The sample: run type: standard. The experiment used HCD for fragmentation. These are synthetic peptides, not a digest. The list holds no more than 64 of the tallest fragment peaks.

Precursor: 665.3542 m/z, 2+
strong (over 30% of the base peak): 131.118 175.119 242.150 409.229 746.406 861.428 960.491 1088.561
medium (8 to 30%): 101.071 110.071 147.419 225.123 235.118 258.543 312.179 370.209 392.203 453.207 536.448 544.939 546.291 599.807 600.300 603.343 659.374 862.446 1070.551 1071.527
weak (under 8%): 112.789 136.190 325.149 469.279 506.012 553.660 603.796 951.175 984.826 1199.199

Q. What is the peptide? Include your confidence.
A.
1) LQQVDSLHPHR [99%]

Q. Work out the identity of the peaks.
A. Imm-Q at 101.071, Imm-H at 110.071, y1 at 175.119, b2-17 at 225.123, HP internal at 235.118, b2 at 242.150, y2 at 312.179, b3 at 370.209, y3-17 at 392.203, y3 at 409.229, DSLH internal at 453.207, b4 at 469.279, y4 at 546.291, y10-18^2 at 599.807, y10-17^2 at 600.300, y5 at 659.374, y6 at 746.406, y7 at 861.428, y8 at 960.491, y9-18 at 1070.551, y9-17 at 1071.527, y9 at 1088.561